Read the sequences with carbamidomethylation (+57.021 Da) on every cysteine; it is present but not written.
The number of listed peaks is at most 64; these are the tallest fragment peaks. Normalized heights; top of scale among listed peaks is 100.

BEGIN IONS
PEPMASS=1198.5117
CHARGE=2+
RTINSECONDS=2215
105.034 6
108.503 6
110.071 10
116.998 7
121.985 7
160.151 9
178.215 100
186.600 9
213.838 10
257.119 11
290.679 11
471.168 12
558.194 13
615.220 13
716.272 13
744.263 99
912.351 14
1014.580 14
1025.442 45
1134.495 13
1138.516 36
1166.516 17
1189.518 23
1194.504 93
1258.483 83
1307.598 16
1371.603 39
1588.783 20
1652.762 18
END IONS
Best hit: MDSHSGEPALLPCGTCDM[+15.9949]VFR
Match confidence: probable
PTMs: oxidation on M18; Calculated mass: 2395.0065 Da; Precursor error: +1.0 ppm; Share of listed intensity explained: 74%; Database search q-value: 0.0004; Order taken from the database: M1-H4, P8-A9, P12-R21
What each peak is:
  110.071 imm H
  471.168 b4+
  558.194 b5+
  615.220 b6+
  716.272 a7+
  744.263 b7+
  912.351 b9+
  1025.442 b10+
  1138.516 b11+
  1166.516 parent-CH4SO++
  1189.518 parent-H2O++
  1194.504 y10-CH4SO+
  1258.483 y10+
  1307.598 y11-CH4SO+
  1371.603 y11+
  1588.783 y14-CH4SO+
  1652.762 y14+

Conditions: Conditions of this sample: run type: standard; material: synthetic tryptic peptide pool. Fragmentation by HCD; spectra measured on Orbitrap Fusion ETD. The peptides are synthetic standards.